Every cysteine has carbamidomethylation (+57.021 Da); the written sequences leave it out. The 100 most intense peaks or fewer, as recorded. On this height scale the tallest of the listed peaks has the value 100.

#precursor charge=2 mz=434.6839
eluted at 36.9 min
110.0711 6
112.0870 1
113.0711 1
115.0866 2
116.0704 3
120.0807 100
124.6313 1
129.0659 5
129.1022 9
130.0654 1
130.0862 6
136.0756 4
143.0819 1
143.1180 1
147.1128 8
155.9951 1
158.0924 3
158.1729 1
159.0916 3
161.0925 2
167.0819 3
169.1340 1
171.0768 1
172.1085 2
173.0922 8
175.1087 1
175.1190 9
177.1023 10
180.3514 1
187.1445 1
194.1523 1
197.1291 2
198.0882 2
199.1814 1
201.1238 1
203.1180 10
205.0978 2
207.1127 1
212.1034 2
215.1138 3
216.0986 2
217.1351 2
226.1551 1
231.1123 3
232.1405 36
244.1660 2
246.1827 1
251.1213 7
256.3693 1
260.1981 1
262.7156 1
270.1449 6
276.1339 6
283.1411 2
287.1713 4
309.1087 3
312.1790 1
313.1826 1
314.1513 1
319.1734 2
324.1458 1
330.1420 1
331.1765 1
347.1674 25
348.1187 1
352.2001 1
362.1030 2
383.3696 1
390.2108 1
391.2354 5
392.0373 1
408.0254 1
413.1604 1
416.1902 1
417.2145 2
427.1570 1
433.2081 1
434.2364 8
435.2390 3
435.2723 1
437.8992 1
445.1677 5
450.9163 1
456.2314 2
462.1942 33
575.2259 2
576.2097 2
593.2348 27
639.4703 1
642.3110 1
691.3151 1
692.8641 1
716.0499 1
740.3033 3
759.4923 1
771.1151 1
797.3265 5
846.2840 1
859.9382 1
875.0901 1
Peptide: AGFMN[+0.9840]DGR
Confidence: secure
Modifications: deamidation on N5
Formula: C35H53N11O13S
Bond coverage: 7 of 7
Order taken from the database: none
Peaks accounted for: 112.0870 -> imm(R-NH3) | 120.0807 -> imm(F) | 129.0659 -> b2 | 158.0924 -> y1-NH3 | 175.1190 -> y1 | 177.1023 -> internal GF-CO | 205.0978 -> internal GF | 215.1138 -> y2-NH3 | 232.1405 -> y2 | 276.1339 -> b3 | 330.1420 -> y3-NH3 | 347.1674 -> y3 | 362.1030 -> internal MN[+0.9840]D | 445.1677 -> y4-NH3 | 462.1942 -> y4 | 575.2259 -> y5-H2O | 576.2097 -> y5-NH3 | 593.2348 -> y5 | 740.3033 -> y6 | 797.3265 -> y7

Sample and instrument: The sample was taken from Homo sapiens. Conditions of this sample: clinical group: histologically normal; time: adult; material: liver; extract: basic reversed-phase peptide fractionation; method: basic reversed-phase fractionation, LTQ Orbitrap Elite; fraction: 15. Proteolysis was carried out with trypsin. The peptide ions were fragmented by HCD.